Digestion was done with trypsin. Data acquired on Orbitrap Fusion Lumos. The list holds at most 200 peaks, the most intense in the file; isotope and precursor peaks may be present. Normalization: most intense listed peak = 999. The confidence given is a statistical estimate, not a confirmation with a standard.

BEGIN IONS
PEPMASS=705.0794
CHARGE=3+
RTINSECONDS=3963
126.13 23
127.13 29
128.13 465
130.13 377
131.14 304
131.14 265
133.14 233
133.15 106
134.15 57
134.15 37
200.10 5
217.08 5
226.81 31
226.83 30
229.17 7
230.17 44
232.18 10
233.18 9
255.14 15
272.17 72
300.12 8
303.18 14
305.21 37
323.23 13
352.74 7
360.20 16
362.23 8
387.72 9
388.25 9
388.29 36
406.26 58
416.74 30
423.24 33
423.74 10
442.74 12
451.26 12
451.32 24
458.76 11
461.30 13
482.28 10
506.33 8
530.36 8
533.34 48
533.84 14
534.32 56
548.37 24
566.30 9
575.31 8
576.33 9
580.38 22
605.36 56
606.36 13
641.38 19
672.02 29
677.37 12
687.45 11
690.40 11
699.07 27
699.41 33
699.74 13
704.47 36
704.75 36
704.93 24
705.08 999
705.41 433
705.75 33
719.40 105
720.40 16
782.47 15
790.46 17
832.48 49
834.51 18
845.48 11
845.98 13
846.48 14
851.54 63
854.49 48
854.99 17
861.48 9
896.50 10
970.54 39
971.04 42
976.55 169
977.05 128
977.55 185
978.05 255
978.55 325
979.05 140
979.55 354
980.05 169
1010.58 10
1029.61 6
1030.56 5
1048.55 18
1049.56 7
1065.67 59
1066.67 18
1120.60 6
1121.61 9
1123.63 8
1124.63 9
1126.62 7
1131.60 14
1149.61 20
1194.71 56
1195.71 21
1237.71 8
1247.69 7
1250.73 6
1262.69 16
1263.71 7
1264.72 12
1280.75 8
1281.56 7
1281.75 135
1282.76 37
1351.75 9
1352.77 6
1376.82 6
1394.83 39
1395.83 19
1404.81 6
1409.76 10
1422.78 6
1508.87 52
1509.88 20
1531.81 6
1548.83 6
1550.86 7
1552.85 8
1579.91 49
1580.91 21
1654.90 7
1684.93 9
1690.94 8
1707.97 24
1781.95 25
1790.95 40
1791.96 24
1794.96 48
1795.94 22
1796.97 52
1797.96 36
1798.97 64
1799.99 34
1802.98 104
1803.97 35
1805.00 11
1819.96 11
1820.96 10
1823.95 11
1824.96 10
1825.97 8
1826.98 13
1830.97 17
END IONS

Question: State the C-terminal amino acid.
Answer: Arginine, R.

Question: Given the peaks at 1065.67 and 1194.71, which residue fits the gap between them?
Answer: For a gap of 129.04, the match is glutamate (E), with residue mass 129.04.

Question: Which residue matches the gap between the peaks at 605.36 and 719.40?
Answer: Measured gap 114.04 versus residue mass 114.04: a match to asparagine (N).

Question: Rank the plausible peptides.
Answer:
- [+304.2071]-TQANLSETLFK[+304.2071]PR (99%)

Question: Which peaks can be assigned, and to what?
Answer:
m/z 272.17: y2
m/z 352.74: y3(2+)
m/z 851.54: y4
m/z 1065.67: y6
m/z 533.34: y6(2+)
m/z 1194.71: y7
m/z 1281.75: y8
m/z 641.38: y8(2+)
m/z 1394.83: y9
m/z 1508.87: y10
m/z 1579.91: y11
m/z 790.46: y11(2+)
m/z 1707.97: y12
m/z 854.49: y12(2+)
m/z 406.26: b1
m/z 534.32: b2
m/z 605.36: b3
m/z 719.40: b4
m/z 832.48: b5
m/z 1048.55: b7
m/z 1149.61: b8
m/z 1262.69: b9
m/z 1409.76: b10
m/z 255.14: y2-NH3
m/z 687.45: y3-NH3
m/z 834.51: y4-NH3
m/z 1264.72: y8-NH3
m/z 1376.82: y9-H2O
m/z 1690.94: y12-NH3
m/z 845.48: y12-H2O(2+)
m/z 845.98: y12-NH3(2+)
m/z 1131.60: b8-H2O
m/z 506.33: a2
m/z 1121.61: a8
m/z 699.07: prec-H2O(3+)
m/z 705.08: prec(3+)
m/z 305.21: whole tag
m/z 126.13: reporter
m/z 127.13: reporter
m/z 128.13: reporter
m/z 130.13: reporter
m/z 131.14: reporter
m/z 131.14: reporter
m/z 133.14: reporter
m/z 133.15: reporter
m/z 134.15: reporter
m/z 134.15: reporter
m/z 533.84: y6(2+) 13C
m/z 606.36: b3 13C
m/z 699.41: prec-H2O(3+) 13C
m/z 699.74: prec-H2O(3+) 13C2
m/z 705.41: prec(3+) 13C
m/z 705.75: prec(3+) 13C2
m/z 720.40: b4 13C
m/z 846.48: y12-NH3(2+) 13C
m/z 854.99: y12(2+) 13C
m/z 1049.56: b7 13C
m/z 1066.67: y6 13C
m/z 1195.71: y7 13C
m/z 1282.76: y8 13C
m/z 1395.83: y9 13C
m/z 1509.88: y10 13C
m/z 1580.91: y11 13C

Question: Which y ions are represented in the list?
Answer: y2, y3, y4, y6, y7, y8, y9, y10, y11 and y12.

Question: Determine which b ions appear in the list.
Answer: b1, b2, b3, b4, b5, b7, b8, b9 and b10.

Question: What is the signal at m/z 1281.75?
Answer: It is y8 at m/z 1281.75: the last 8 residues (SETLFKPR), charge 1+.